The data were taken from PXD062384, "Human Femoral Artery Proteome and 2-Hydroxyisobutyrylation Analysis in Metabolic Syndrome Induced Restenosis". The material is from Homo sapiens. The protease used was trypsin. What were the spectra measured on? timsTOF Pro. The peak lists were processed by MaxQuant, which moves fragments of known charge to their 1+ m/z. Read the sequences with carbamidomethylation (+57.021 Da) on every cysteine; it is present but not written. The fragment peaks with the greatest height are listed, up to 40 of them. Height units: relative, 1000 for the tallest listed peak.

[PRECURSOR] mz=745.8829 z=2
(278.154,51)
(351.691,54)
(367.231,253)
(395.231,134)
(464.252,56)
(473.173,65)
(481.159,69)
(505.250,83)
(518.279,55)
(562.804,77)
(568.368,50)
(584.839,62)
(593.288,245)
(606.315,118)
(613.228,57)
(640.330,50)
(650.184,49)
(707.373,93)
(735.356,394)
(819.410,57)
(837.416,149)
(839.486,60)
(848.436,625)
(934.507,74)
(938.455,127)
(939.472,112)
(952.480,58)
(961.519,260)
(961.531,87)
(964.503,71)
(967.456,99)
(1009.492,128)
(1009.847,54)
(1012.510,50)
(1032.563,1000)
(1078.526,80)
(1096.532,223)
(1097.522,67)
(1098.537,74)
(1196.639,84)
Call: [-17.0265]-QLGISATMLNASSSK [0.90]
Modifications: cyclisation to pyroglutamate on the N-terminus
Chemical formula: C62H107N17O23S
Error: +4.4 ppm
Intensity explained: 29%
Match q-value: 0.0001
Protein match: ATP-dependent DNA helicase Q1 (RECQL, P46063)
Protein positions: 153-167
Species: Homo sapiens
Neutral mass: 1489.751 Da
Order not shown by the fragments: Q1-I4, M8-L9, A11-K15
Labelled peaks: [(367.231, "a4"), (395.231, "b4"), (464.252, "b5-18"), (505.250, "y10(2+)"), (593.288, "y6"), (819.410, "y8-18"), (837.416, "y8"), (938.455, "y9"), (1009.492, "y10"), (1012.510, "b10"), (1078.526, "y11-18"), (1096.532, "y11")]